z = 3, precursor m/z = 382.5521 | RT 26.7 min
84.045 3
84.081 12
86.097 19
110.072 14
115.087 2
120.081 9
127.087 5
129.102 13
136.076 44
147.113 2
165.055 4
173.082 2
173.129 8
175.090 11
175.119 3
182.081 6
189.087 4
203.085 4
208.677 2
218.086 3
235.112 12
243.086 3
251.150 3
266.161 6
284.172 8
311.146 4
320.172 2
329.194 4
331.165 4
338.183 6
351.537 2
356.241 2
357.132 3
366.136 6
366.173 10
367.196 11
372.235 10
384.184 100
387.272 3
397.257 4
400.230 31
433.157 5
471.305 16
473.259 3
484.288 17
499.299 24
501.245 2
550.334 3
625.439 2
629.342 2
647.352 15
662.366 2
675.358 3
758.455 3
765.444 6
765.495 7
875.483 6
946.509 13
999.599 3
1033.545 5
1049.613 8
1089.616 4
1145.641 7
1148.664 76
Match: ARTAVYSLHK - almost certain, 99%
Molecular formula: C51H84N16O14 | Matched intensity: 41% | Taxon: Homo sapiens | Order not shown by the fragments: A1-T3
Fragment matches: 136.076 is imm Y, 400.230 is b4, 499.299 is b5, 86.097 is imm L/I, 484.288 is y4, 471.305 is a5, 647.352 is y5, 110.072 is imm H, 129.102 is y1-H2O, 84.081 is imm K-NH3, 372.235 is a4, 284.172 is y2, 1145.641 is p, 266.161 is y2-H2O, 338.183 is SLH internal, 329.194 is b3, 397.257 is y3, 662.366 is b6, 320.172 is SLH-H2O internal, 501.245 is YSLH internal, 147.113 is y1, 629.342 is y5-H2O

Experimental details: Sample from Homo sapiens. Experimental condition: material: lung tumor tissue; clinical group: non-small cell lung carcinoma; extract: MHC class I immunoprecipitation (W6/32), eluted peptides. Data were acquired on peptides that had not been treated with a protease. Source instrument: orbitrap.